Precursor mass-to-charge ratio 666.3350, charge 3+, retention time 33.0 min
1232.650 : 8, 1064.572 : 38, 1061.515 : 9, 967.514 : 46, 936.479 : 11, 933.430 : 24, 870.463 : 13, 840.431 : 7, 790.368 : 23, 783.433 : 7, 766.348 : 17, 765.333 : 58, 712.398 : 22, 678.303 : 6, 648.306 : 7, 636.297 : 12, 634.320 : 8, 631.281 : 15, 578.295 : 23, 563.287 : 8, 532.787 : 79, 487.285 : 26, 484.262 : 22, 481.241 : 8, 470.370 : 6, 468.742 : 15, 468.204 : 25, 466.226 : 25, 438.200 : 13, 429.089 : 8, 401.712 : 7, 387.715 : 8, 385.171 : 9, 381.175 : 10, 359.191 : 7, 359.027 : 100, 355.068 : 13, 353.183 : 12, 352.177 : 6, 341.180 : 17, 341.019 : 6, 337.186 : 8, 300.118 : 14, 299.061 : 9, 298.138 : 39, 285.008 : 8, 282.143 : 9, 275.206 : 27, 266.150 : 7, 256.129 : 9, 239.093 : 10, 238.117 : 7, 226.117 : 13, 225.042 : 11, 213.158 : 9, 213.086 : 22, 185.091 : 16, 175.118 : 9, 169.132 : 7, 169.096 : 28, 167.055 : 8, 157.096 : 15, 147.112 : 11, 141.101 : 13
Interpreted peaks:
532.787 y10++
765.333 b8
967.514 y9
298.138 int(PAE)
1064.572 y10
169.096 int(PA)
275.206 y2
487.285 y4
466.226 int(PAPAE)
468.204 b5
933.430 b10
213.086 int(PD)
712.398 y6
484.262 y9++
341.180 int(PDK)
185.091 b2
157.096 a2
300.118 b3
226.117 int(PQ)
141.101 int(PA-CO)
870.463 y8
636.297 b7
353.183 int(APPS)
147.112 y1
381.175 int(PDPA)
256.129 int(PSA)
282.143 int(PPS)
337.186 int(PAPA)
481.241 int(PSAPQ)
1232.650 y12
783.433 y7
840.431 y17-H2O++
266.150 int(PAP)
238.117 int(PSA-H2O)
Potential peptides:
1) SPDPAPAEPAPPSAPQPDKK: 99%
Modifications: none
Formula: C88H137N23O30
Precursor error: -3.5 ppm
Intensity explained: 64%
Cleavages seen: 13 of 19
Protein: Uncharacterized protein (NITMOv2_3779, A0A0K2GGT6)
Protein positions: 237-256
Species: Nitrospira moscoviensis
Neutral mass: 1995.983 Da
Order not fixed by the main ion series: S1-P2, P4-A5, P6-A7, P9-A10, P15-Q16, P17-D18

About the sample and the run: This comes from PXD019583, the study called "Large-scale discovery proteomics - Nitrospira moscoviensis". Origin (species): Nitrospira moscoviensis. Experimental condition: run type: fraction series; strain: M-1; genome: NZ_CP011801.1; material: cells; medium: NOB mineral salts medium with nitrite; setting: membrane bioreactor, steady state; extract: soluble protein fraction, high pH reversed-phase fractionated; fraction: high pH fraction 2. Protein cleavage by trypsin. MS instrument: Q Exactive.